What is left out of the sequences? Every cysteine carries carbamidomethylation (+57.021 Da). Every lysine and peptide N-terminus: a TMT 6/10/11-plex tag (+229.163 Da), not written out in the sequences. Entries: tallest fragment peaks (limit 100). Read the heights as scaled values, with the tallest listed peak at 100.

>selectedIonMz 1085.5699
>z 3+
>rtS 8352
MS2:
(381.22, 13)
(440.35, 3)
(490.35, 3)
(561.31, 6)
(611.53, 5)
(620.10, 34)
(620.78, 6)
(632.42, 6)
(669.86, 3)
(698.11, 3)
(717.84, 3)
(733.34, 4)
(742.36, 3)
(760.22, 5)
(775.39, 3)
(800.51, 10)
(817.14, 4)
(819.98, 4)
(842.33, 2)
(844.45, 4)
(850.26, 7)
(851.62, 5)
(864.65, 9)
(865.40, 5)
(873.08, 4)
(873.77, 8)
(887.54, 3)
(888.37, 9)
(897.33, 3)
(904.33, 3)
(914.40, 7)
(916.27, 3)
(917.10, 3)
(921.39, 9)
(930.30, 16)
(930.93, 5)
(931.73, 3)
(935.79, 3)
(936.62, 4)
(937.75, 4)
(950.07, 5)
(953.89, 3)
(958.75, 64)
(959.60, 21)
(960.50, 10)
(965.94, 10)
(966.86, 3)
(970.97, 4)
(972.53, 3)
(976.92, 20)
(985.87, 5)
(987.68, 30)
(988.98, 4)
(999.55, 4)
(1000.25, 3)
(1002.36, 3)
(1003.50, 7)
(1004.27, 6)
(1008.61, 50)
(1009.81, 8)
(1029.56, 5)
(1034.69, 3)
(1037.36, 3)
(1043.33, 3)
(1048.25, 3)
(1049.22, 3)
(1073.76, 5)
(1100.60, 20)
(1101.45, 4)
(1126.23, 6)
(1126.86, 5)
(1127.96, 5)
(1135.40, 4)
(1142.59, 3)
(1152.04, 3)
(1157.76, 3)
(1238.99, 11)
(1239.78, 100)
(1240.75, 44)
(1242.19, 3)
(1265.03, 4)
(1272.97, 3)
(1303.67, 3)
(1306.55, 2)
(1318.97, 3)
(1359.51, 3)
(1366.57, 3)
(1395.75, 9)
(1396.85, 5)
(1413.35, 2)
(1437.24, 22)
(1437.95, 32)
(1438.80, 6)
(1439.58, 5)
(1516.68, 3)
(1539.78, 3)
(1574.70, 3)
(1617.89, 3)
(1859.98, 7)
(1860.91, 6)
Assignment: LSTDELVLGDDETEIGVPVENPAAANK
P(correct): 99%
Alternative assignments: none
Modified residues: only the fixed ones
Precursor mass error: -2.8 ppm
Explained intensity: 48%
Bond coverage: 17 of 26
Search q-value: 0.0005
Measured neutral mass: 3253.688 Da
What each peak is: [(490.35, "y2"), (561.31, "y3"), (620.10, "y10^2+"), (632.42, "y4"), (775.39, "b5"), (800.51, "y6"), (888.37, "b6"), (914.40, "y7"), (921.39, "b15-H2O^2+"), (930.30, "b15^2+"), (958.75, "b16^2+"), (987.68, "b7"), (1008.61, "b17^2+"), (1100.60, "b8"), (1101.45, "b8 13C"), (1142.59, "y9"), (1157.76, "b9"), (1239.78, "y10"), (1395.75, "y12"), (1396.85, "y12 13C"), (1413.35, "y25^2+"), (1516.68, "b12"), (1617.89, "b13"), (1859.98, "b15"), (1860.91, "b15 13C")]

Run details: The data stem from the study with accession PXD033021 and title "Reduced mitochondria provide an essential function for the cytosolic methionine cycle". The sample comes from Paratrimastix pyriformis. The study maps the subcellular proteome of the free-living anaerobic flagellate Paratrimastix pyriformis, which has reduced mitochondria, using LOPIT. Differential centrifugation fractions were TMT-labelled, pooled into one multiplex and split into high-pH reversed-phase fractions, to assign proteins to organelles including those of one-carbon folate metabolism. Sample details: material: cells; tmt channels: differential centrifugation subcellular fractions (LOPIT). Protease: trypsin. Spectra from Orbitrap Fusion, fragmentation method CID. Fragment m/z values are accurate only to about 0.5.